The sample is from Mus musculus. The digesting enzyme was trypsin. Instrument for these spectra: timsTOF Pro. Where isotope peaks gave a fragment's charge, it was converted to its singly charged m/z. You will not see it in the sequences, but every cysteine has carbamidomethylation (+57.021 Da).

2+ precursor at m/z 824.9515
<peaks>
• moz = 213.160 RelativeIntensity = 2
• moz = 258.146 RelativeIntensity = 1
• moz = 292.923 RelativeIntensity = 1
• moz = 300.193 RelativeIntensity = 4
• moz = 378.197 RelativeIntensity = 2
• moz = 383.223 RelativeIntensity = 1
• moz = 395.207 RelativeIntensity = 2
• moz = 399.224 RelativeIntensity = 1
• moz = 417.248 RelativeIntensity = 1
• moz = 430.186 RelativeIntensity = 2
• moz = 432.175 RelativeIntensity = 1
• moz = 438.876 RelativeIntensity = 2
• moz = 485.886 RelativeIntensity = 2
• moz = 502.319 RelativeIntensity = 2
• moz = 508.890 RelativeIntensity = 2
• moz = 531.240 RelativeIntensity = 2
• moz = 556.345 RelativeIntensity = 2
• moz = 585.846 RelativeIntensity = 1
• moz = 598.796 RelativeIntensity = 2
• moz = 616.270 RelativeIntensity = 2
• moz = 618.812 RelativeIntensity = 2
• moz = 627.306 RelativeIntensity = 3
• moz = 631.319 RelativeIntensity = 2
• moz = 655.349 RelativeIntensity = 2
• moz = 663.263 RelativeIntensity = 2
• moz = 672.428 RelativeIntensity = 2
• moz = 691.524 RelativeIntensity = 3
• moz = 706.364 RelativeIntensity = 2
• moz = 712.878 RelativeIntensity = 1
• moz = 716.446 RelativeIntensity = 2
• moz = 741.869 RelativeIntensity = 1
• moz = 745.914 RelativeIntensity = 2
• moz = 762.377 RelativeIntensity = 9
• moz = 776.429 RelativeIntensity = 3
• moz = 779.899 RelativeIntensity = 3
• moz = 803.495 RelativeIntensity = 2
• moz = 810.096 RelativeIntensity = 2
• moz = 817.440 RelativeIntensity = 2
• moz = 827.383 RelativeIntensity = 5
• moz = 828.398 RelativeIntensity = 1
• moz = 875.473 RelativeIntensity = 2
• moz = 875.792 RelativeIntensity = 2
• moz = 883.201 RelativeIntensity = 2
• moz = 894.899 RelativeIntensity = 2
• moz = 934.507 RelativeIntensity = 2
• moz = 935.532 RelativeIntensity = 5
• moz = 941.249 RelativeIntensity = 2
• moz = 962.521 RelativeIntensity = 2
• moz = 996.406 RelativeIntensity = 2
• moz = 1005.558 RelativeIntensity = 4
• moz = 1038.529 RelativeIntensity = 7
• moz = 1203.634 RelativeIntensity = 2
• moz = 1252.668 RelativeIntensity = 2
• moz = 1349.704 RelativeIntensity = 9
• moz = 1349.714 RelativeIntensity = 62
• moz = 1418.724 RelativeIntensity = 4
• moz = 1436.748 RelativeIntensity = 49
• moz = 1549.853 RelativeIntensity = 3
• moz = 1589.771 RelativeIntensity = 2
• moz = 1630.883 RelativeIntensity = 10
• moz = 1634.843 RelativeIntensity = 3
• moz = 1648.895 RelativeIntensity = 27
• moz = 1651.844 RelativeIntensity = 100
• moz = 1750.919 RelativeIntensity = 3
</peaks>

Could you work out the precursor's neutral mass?
It is 1647.888 Da, since (m/z − 1.00728) × 2 gives that value.

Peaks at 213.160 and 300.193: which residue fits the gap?
Observed 87.033, residue mass 87.032, matched to serine (S).

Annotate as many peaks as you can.
762.377 y(7), 875.473 y(8) +L, 1038.529 y(9) +Y, 1252.668 y(10) +K(+86.04), 1349.714 y(11) +P, 1436.748 y(12) +S, 1549.853 y(13) +L, 213.160 b(2) +VL, 300.193 b(3) +S, 258.146 y(2)-18, 1418.724 y(12)-18, 1648.895 p, 399.224 int SPK(+86.04)

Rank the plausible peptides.
VLSPK(+86.04)YLGAWATEK
Estimated probability: 0.90
Other candidates: none